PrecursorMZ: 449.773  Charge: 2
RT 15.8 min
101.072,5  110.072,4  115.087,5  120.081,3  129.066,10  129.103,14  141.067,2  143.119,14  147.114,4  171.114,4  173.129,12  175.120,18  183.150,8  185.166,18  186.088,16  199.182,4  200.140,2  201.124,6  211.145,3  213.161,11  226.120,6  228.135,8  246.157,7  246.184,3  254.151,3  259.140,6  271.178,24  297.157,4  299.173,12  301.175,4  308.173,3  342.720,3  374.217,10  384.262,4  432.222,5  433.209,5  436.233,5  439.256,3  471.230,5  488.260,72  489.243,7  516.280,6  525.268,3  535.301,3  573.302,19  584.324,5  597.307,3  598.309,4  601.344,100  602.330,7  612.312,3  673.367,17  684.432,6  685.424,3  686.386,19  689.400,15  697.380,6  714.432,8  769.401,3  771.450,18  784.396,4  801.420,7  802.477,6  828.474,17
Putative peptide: VLIGPSGAGK (confidence 85%)
Elemental formula: C40H71N11O12
Calculated mass: 897.5284 Da
Share of listed intensity explained: 14%
Cleavages seen: 4 of 9
Neutral mass: 897.531 Da
Fragment ions:
686.386,y8
573.302,y7
185.166,a2
129.103,y1-H2O
213.161,b2
516.280,y6
147.114,y1
Further peaks fit a co-eluting peptide: AGGLLNQAR (2+), giving b2 129.066, y1 175.120, b3 186.088, y2 246.157, b4 299.173, y3 374.217, y4 488.260, y5 601.344, y6 714.432, y7 771.450, y8 828.474

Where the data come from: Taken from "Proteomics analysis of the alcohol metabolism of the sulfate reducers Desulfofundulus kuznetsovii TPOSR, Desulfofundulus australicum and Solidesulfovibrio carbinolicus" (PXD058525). Protein cleavage by trypsin. The instrument was Orbitrap Exploris 480, and the fragmentation method was HCD.